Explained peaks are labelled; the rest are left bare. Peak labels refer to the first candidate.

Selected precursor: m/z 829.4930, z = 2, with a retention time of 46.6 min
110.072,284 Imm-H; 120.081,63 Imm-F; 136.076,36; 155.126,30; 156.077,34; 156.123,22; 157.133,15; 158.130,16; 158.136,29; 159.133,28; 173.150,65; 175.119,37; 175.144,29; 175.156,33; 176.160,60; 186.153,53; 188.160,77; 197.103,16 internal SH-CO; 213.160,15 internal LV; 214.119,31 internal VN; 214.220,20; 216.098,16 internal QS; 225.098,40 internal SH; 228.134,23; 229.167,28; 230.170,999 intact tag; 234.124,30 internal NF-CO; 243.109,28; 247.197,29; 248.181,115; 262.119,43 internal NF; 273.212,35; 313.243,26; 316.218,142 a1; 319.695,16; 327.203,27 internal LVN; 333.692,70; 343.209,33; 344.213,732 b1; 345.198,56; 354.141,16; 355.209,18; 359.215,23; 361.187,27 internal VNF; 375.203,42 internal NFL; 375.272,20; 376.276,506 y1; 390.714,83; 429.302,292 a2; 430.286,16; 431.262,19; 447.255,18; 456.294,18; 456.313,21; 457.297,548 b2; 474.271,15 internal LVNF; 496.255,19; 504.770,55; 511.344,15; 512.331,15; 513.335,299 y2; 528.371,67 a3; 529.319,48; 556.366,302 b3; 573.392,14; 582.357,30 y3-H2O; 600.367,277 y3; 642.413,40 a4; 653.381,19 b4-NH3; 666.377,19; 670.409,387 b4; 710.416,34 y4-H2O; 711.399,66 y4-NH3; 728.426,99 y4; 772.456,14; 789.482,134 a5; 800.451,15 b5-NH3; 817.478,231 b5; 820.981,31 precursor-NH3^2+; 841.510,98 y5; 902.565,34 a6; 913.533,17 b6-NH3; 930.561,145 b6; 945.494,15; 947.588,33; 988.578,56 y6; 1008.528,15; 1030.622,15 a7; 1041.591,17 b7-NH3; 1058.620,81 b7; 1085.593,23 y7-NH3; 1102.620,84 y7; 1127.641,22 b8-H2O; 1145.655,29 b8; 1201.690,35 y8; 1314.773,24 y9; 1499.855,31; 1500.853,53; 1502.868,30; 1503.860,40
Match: (+229.16)-NLVNFLQSHK(+229.16) (99%)
PTMs: a TMT 6/10/11-plex tag on the N-terminus and a TMT 6/10/11-plex tag on K10
Molecular formula: C70[13C]8H126N18[15N]2O19
Theoretical neutral mass: 1656.9717 Da
Precursor error: -0.2 ppm
Bond coverage: 9 of 9
From protein: Merozoite surface protein 9 (MSP9, Q8I5D2)
Taxon: Plasmodium falciparum
Residues the ladder does not order: none

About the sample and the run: Species of origin: Plasmodium falciparum. Target deconvolution of the antimalarial compound SC83288 in live Plasmodium falciparum using isothermal dose-response mass spectrometry cellular thermal shift assay (ITDR-MS-CETSA). Cells were treated with a 10-point drug concentration range plus DMSO, heated at one of four temperatures (37, 50, 55, 60 °C), and the dose series was multiplexed by TMT labelling and split into 20 high-pH fractions per temperature. Digestion: trypsin. Run on Q Exactive, fragmented with HCD.